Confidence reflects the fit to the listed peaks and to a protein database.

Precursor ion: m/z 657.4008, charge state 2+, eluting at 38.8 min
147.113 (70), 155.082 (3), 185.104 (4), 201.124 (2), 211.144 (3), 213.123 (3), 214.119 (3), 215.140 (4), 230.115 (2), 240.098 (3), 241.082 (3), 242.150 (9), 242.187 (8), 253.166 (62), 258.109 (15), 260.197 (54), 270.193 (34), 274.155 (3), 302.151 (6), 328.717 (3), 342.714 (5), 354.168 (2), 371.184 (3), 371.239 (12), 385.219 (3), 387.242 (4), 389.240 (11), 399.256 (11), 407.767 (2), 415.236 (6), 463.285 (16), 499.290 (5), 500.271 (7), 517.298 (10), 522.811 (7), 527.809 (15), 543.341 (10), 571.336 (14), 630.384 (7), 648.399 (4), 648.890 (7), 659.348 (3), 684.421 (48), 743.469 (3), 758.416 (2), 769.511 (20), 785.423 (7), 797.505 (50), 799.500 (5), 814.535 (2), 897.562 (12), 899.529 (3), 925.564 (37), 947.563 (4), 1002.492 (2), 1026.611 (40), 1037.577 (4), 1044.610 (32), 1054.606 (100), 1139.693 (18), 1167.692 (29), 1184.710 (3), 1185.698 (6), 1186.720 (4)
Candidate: LRPGFIIQELK (confidence 0.99)
Modifications: none
Backbone bonds with an ion: 8 of 10
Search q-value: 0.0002
Precursor neutral mass: 1312.787 Da
Cleavage: one end was not made by the enzyme
Residues whose order the peaks leave open: L1-R2, G4-F5
Peak labels:
147.113 70 y1
155.082 3 int(PG)
185.104 4 ?
201.124 2 ?
211.144 3 ?
213.123 3 ?
214.119 3 ?
215.140 4 ?
230.115 2 int(QE-28)
240.098 3 int(QE-18)
241.082 3 ?
242.150 9 int(IQ)
242.187 8 y2-18
253.166 62 b2-17
258.109 15 int(QE)
260.197 54 y2
270.193 34 b2
274.155 3 ?
302.151 6 int(PGF)
328.717 3 ?
342.714 5 b6^2
354.168 2 ?
371.184 3 ?
371.239 12 ?
385.219 3 ?
387.242 4 ?
389.240 11 y3
399.256 11 b7^2
407.767 2 ?
415.236 6 int(PGFI)
463.285 16 b8^2
499.290 5 y4-18
500.271 7 y4-17
517.298 10 y4
522.811 7 y9^2
527.809 15 b9^2
543.341 10 a5
571.336 14 b5
630.384 7 y5
648.399 4 precursor-18^2
648.890 7 precursor-17^2
659.348 3 ?
684.421 48 b6
743.469 3 y6
758.416 2 ?
769.511 20 a7
785.423 7 ?
797.505 50 b7
799.500 5 ?
814.535 2 ?
897.562 12 ?
899.529 3 ?
925.564 37 b8
947.563 4 y8
1002.492 2 ?
1026.611 40 a9
1037.577 4 b9-17
1044.610 32 y9
1054.606 100 b9
1139.693 18 a10
1167.692 29 b10
1184.710 3 ?
1185.698 6 ?
1186.720 4 ?

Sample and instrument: Experimental condition: organism: Plasmodium falciparum; strain: NF54; extract: streptavidin pull-down of biotinylated proteins; method: nanoLC-MS/MS Orbitrap Exploris 480 DDA positive mode. Protein cleavage by trypsin. Ion dissociation was performed by HCD.